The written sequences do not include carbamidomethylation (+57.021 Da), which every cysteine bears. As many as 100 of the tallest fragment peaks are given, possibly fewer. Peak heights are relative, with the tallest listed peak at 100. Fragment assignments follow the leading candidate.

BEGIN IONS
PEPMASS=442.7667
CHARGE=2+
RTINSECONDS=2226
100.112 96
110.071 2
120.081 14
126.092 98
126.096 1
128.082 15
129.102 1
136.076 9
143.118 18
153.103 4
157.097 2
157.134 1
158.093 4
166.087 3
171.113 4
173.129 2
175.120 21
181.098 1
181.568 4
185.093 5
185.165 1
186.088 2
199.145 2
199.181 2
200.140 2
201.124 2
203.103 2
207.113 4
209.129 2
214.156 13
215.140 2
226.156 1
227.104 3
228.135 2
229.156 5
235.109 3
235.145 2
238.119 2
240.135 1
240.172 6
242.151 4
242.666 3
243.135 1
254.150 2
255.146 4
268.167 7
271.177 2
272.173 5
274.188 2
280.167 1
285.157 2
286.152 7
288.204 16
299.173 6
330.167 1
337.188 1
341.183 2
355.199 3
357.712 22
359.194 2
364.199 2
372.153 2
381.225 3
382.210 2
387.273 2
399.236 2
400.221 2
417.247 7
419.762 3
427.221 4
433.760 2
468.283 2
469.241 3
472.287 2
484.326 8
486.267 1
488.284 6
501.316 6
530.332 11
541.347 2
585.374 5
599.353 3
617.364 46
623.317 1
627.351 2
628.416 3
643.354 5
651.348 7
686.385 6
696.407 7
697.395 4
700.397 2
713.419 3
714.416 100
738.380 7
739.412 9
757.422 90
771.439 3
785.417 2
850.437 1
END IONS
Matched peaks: {"y6": 714.416, "imm. K(ac)-NH3": 126.092, "y5": 617.364, "y6²⁺": 357.712, "y1": 175.120, "a1": 143.118, "y2": 288.204, "y4": 530.332, "y3": 417.247, "b2": 268.167, "y6-H2O": 696.407, "a2": 240.172, "y6-NH3": 697.395, "int(PSIE)": 427.221, "y1-NH3": 158.093, "b3": 355.199, "y5-H2O": 599.353, "y3-H2O": 399.236, "y2-NH3": 271.177, "parent-H2O²⁺": 433.760, "b4": 468.283, "y3-NH3": 400.221, "b3-H2O": 337.188, "int(SIE)": 330.167}
Proposed peptide: K[+42.0106]PSIELR
P(correct): 0.95
Could also be: [+42.0106]-KPSIELR - 0.05
The fragments leave the site open.
PTMs: acetylation on K1
Calculated mass: 883.5127 Da
Precursor error: +6.9 ppm
Matched intensity: 47%
Bond coverage: 6 of 6
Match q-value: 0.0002
Protein: V-type proton ATPase subunit f (YPR170W-B, P0C5R9)
Protein positions: 79-85
Organism: Saccharomyces cerevisiae
Measured neutral mass: 883.519 Da

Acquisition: The biological source of the sample is Saccharomyces cerevisiae. Experimental condition: material: cells; medium: medium lacking leucine and uracil. Digested with trypsin. These are HCD spectra acquired on Orbitrap Eclipse.